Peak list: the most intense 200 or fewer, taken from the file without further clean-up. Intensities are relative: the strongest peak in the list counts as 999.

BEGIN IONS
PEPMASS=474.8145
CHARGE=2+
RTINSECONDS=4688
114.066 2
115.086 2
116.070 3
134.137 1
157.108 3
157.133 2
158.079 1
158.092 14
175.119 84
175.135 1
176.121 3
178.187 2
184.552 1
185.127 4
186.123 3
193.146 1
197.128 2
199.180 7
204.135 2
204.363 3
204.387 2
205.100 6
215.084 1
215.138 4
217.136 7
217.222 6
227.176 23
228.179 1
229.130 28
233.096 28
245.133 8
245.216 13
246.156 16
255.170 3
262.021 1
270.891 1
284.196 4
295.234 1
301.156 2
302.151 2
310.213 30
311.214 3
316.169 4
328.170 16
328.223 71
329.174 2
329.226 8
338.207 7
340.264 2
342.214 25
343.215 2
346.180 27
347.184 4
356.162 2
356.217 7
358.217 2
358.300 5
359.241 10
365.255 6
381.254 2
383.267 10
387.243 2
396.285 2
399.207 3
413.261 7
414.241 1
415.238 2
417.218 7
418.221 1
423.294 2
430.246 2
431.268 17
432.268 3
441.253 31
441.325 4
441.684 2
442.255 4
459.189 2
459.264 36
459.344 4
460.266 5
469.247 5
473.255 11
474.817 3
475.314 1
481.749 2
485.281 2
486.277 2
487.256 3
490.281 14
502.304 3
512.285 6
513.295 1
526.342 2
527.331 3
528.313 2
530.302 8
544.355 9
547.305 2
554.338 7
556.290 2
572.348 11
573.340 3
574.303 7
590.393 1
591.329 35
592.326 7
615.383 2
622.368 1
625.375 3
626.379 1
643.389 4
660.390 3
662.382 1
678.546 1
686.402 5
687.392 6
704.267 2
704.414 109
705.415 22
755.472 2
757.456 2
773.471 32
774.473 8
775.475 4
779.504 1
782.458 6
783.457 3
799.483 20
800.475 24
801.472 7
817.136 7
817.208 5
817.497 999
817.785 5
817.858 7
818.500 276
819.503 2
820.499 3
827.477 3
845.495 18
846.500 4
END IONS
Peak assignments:
y1 +R: 175.12
y2 +A: 246.16
y3 +I: 359.24
y4 +M: 490.28
y5 +T: 591.33
y6 +L: 704.41
y7 +L: 817.50
b2 +[Dimethyl:2H(4)]-VL: 245.22
b3 +L: 358.30
b4 +T: 459.34
b5 +M: 590.39
y1-H2O: 157.11
y1-NH3: 158.09
y2-NH3: 229.13
y3-NH3: 342.21
y5-NH3: 574.30
y6-H2O: 686.40
y6-NH3: 687.39
y7-H2O: 799.48
y7-NH3: 800.48
a2: 217.22
parent++: 474.82
int(IA-CO): 157.13
int(IA): 185.13
int(LT-H2O): 197.13
int(LL-CO): 199.18
int(TM-CO): 205.10
int(TM-H2O): 215.08
int(LT): 215.14
int(MI-CO): 217.14
int(LL): 227.18
int(TM): 233.10
int(MI): 245.13
int(LLT-H2O): 310.21
int(MIA): 316.17
int(LTM-H2O): 328.17
int(LLT): 328.22
int(LTM): 346.18
int(TMIA): 417.22
int(LLTM): 459.26
y1 M+1: 176.12
int(LL) M+1: 228.18
int(LLT-H2O) M+1: 311.21
int(LTM-H2O) M+1: 329.17
int(LLT) M+1: 329.23
y3-NH3 M+1: 343.22
int(LTM) M+1: 347.18
int(TMIA) M+1: 418.22
int(LLTM) M+1: 460.27
parent++ M+1: 475.31
y5 M+1: 592.33
y6 M+1: 705.42
y7-NH3 M+1: 801.47
y7 M+1: 818.50
y7 M+2: 819.50
Interpretation: [Dimethyl:2H(4)]-VLLTMIAR
Reliability: fairly high, 90%
Mass error: +0.5 ppm
Share of listed intensity explained: 85%
Bonds covered: 7 of 7
Protein: Vesicle-trafficking protein SEC22b (Sec22b, O08547)
Protein positions: 2-9
Organism: Mus musculus

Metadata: The specimen is from Mus musculus. Experimental condition: strain: C57BL/6; material: primary cortical neurons (embryonic, 7 days in vitro); medium: neurobasal medium with B27; extract: N-terminal peptide enrichment (TAILS); fraction: fraction 2. The peptides result from digestion with trypsin. The fragmentation method was HCD, and the measurements were made on LTQ Orbitrap.